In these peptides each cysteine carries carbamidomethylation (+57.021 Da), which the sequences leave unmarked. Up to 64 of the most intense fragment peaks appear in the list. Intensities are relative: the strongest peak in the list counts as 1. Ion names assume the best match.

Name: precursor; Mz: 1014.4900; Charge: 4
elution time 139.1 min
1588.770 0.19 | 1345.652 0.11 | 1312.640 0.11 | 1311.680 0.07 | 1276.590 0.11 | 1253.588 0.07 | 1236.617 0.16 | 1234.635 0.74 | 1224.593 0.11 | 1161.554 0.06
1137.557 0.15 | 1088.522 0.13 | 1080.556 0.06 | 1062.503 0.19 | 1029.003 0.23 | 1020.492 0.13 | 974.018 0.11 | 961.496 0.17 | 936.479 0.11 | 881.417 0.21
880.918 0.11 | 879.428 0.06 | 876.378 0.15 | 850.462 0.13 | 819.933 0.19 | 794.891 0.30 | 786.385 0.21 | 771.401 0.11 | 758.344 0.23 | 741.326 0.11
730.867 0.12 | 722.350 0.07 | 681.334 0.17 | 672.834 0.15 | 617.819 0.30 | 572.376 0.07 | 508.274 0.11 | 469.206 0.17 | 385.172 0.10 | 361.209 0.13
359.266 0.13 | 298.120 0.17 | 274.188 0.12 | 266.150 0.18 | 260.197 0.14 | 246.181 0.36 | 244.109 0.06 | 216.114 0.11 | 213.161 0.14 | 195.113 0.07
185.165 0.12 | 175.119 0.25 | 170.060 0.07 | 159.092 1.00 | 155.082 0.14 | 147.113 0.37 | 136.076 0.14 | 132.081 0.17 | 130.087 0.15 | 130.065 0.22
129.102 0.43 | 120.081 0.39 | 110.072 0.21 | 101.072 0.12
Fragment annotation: 147.113 [y1], 260.197 [y2], 359.266 [y3], 572.376 [y5], 850.462 [y7], 1080.556 [y9], 1234.635 [y11], 617.819 [y11++], 758.344 [b7], 1224.593 [b12], 681.334 [b13++], 730.867 [b14++], 1588.770 [b15], 794.891 [b15++], 1029.003 [b20++], 1253.588 [b25++], 129.102 [y1-H2O], 130.087 [y1-NH3], 961.496 [y8-H2O], 1345.652 [y12-NH3], 672.834 [y12-H2O++], 469.206 [b5-H2O], 741.326 [b7-NH3], 722.350 [b14-NH3++], 786.385 [b15-NH3++], 1020.492 [b20-NH3++], 101.072 [a1], 155.082 [internal PG], 185.165 [internal VL-CO], 213.161 [internal VL], 216.114 [internal GW-CO], 244.109 [internal GW], 385.172 [internal PGTE], 110.072 [imm(H)], 120.081 [imm(F)], 136.076 [imm(Y)], 159.092 [imm(W)]
Proposed peptide: QATADRDPAGLQHVQPAGQDFSASGWQPGTEYDNVVLK selected as M+1
Estimated probability: 90%
Other possibilities: nothing close
Monoisotopic mass: 4052.9253 Da
Bonds covered: 14 of 37
Observed mass: 4053.931 Da (M+1 peak)

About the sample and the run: Organism: Homo sapiens. Recorded for this sample: material: peripheral blood mononuclear cells; treatment: inflammatory stimulation plus dexamethasone; extract: cytoplasmic proteins. Digestion of the proteins employed trypsin. These are HCD spectra.